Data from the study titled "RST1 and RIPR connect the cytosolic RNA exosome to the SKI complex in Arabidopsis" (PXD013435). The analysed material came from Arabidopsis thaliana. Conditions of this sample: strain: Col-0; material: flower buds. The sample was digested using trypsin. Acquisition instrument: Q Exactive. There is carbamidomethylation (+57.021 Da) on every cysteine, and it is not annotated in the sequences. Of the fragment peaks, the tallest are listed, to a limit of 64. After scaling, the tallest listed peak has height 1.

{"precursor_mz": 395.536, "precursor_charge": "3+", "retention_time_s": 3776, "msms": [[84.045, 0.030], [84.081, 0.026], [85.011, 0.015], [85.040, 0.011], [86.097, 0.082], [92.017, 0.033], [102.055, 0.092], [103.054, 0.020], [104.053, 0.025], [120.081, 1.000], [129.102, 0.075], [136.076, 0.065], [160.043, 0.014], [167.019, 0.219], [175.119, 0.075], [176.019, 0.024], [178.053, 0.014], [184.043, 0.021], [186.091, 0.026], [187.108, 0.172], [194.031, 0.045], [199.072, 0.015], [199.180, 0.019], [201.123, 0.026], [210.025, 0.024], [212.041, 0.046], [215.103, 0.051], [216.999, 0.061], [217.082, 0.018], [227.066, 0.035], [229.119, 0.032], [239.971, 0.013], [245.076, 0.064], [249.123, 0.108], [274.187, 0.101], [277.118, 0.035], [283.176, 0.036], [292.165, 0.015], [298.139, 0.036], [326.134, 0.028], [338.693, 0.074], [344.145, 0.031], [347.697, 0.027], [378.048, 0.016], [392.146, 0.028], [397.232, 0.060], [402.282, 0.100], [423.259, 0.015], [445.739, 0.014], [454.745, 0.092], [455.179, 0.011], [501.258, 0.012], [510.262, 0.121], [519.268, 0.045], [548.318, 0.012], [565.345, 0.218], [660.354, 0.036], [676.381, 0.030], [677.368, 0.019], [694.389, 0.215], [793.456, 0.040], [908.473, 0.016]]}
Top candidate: FEDVEYKVR - very high, 99%
Chemical formula: C54H81N13O17; Theoretical neutral mass: 1183.5873 Da; Cleavages seen: 8 of 8; Neutral mass: 1183.586 Da; Order not fixed by the main ion series: none
Annotated peaks: 120.081 is Imm-F | 565.345 is y4 | 694.389 is y5 | 187.108 is internal-DV-CO | 510.262 is y8-H2O 2+ | 249.123 is a2 | 274.187 is y2 | 402.282 is y3 | 102.055 is Imm-E | 454.745 is y7 2+ | 175.119 is y1 | 338.693 is y5-H2O 2+ | 136.076 is Imm-Y | 245.076 is internal-ED | 397.232 is y6 2+ | 215.103 is internal-DV | 519.268 is y8 2+ | 793.456 is y6 | 283.176 is y4 2+ | 227.066 is internal-ED-H2O | 277.118 is b2 | 229.119 is internal-VE | 344.145 is internal-EDV | 84.045 is Imm-E-H2O | 676.381 is y5-H2O | 326.134 is internal-EDV-H2O | 392.146 is b3 | 347.697 is y5 2+ | 201.123 is internal-VE-CO | 84.081 is Imm-K-NH3 | 217.082 is internal-ED-CO | 292.165 is internal-YK | 445.739 is y7-H2O 2+ | 548.318 is y4-NH3